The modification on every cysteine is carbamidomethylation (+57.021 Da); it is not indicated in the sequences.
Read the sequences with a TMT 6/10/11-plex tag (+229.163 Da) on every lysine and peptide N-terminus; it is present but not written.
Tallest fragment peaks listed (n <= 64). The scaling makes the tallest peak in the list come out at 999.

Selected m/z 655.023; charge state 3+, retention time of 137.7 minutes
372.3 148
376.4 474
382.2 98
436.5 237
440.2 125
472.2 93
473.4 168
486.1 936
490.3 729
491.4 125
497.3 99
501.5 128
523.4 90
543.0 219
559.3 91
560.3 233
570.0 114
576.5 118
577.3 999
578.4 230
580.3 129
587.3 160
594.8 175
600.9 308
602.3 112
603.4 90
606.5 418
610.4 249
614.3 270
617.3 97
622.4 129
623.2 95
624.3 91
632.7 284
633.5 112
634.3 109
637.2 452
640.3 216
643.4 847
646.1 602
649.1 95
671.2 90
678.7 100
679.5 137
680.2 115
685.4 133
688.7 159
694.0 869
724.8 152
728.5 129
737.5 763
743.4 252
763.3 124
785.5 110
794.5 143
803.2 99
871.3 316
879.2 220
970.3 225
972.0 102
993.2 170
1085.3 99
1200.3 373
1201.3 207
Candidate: ISALEQVDDWSNK [0.99]
Chemical formula: C81[13C]8H141N19[15N]2O28
Calculated monoisotopic mass: 1962.0464 Da
Matched intensity: 56%
Backbone bonds with an ion: 9 of 12
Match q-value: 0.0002
Protein's organism: Homo sapiens
Measured neutral mass: 1962.047 Da
Residues whose order the peaks leave open: I1-A3
What each peak is: y1 = 376.4, y4^2 = 382.2, b6^2 = 436.5, y2-H2O = 472.2, b7^2 = 486.1, y2 = 490.3, y2 13C = 491.4, y6^2 = 497.3, b3 = 501.5, y3-H2O = 559.3, y3-NH3 = 560.3, y3 = 577.3, y3 13C = 578.4, b9^2 = 600.9, b4 = 614.3, p-H2O^3 = 649.1, b10^2 = 694.0, b11-H2O^2 = 728.5, b11^2 = 737.5, b5 = 743.4, y4 = 763.3, b12-H2O^2 = 785.5, b12^2 = 794.5, b6 = 871.3, b7 = 970.3, b9 = 1200.3, b9 13C = 1201.3

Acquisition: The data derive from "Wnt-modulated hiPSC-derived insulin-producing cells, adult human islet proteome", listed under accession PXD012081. Species: Homo sapiens. Recorded for this sample: run type: fraction series; material: hiPSC-derived pancreatic endocrine cells and adult pancreatic islets (mixed in TMT pool); extract: basic pH reversed-phase peptide fraction. Digestion enzyme: trypsin. The measurements used Orbitrap Fusion as the mass spectrometer and CID for fragmentation. Fragment tolerance: 0.5 m/z.